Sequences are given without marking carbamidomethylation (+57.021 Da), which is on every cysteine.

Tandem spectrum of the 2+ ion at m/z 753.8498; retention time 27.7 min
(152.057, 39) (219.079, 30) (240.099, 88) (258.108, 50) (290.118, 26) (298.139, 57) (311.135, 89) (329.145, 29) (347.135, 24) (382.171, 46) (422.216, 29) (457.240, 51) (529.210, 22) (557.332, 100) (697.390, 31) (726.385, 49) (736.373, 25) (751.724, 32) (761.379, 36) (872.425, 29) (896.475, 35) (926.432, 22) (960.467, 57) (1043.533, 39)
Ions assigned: 557.332 y5, 761.379 y7 +GM(+15.99), 960.467 y9 +AQ, 258.108 b2 +EQ, 329.145 b3 +A, 697.390 y7-CH4SO, 872.425 y8-NH3, 240.099 b2-H2O, 311.135 b3-H2O, 382.171 b4-H2O, 529.210 b5-H2O, 219.079 internal AM(+15.99), 290.118 internal AAM(+15.99), 298.139 internal PEA
Leading candidate: EQAAM(+15.99)AQGM(+15.99)PEALK
Est. probability: 0.90
Elemental formula: C61H103N17O23S2; Calculated mass: 1505.6854 Da; Precursor mass error: -0.2 ppm; Share of listed intensity explained: 67%; From protein: Transcriptional regulator MraZ (mraZ, Q1LIL7); Organism: Cupriavidus metallidurans; Observed mass: 1505.685 Da; Order not fixed by the main ion series: E1-Q2, A4-M5, A6-Q7, G8-M9, P10-K14

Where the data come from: Species: Cupriavidus metallidurans CH34. Conditions of this sample: medium: Tris-buffered mineral salt medium with sodium gluconate. Protease for the digest: trypsin. Instrument: Orbitrap Exploris 480 (fragmentation by HCD).